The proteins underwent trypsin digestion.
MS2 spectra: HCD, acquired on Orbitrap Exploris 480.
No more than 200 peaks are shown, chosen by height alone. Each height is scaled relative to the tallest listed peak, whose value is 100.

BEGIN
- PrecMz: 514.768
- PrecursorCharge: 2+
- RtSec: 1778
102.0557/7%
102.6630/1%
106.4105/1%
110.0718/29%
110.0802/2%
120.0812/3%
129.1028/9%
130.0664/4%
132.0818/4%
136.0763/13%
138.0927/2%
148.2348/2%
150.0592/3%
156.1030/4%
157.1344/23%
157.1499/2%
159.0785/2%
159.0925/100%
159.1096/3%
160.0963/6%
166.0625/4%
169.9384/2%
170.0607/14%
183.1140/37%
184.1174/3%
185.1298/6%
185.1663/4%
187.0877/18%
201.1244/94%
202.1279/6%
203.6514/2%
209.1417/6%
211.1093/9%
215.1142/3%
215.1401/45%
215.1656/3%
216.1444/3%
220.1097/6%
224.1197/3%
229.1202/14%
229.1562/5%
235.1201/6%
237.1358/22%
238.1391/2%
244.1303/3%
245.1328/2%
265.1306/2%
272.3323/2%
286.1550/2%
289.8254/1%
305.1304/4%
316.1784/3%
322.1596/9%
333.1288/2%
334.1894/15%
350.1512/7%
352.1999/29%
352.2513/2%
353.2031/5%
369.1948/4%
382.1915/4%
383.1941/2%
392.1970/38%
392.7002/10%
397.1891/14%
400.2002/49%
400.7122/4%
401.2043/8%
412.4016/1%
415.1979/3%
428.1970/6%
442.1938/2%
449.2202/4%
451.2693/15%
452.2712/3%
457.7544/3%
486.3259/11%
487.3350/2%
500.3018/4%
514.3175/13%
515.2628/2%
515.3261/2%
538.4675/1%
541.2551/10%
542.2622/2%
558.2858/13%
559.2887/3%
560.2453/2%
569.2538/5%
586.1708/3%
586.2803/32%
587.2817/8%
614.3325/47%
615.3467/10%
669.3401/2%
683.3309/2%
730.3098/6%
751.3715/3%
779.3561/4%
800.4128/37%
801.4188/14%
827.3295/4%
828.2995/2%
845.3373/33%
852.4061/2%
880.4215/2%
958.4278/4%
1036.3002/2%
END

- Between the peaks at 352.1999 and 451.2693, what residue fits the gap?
  The residue matching the gap of 99.0694 is valine (V), residue mass 99.0684.

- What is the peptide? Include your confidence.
  EVWYVHPV
Posterior probability: 98%

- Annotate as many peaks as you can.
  [(102.0557, "a1"), (110.0718, "imm. H"), (136.0763, "imm. Y"), (159.0925, "imm. W"), (160.0963, "imm. W iso1"), (201.1244, "a2"), (202.1279, "a2 iso1"), (209.1417, "VH-CO internal"), (211.1093, "b2-H2O"), (215.1401, "y2"), (216.1444, "y2 iso1"), (229.1202, "b2"), (235.1201, "HP internal"), (237.1358, "VH internal"), (238.1391, "VH internal iso1"), (286.1550, "VW internal"), (322.1596, "WY-CO internal"), (334.1894, "y3-H2O"), (350.1512, "WY internal"), (352.1999, "y3"), (353.2031, "y3 iso1"), (397.1891, "b3-H2O"), (400.2002, "YVH internal"), (400.7122, "y6^2"), (401.2043, "YVH internal iso1"), (415.1979, "b3"), (449.2202, "VWY internal"), (451.2693, "y4"), (452.2712, "y4 iso1"), (586.2803, "WYVH internal"), (587.2817, "WYVH internal iso1"), (614.3325, "y5"), (800.4128, "y6"), (801.4188, "y6 iso1")]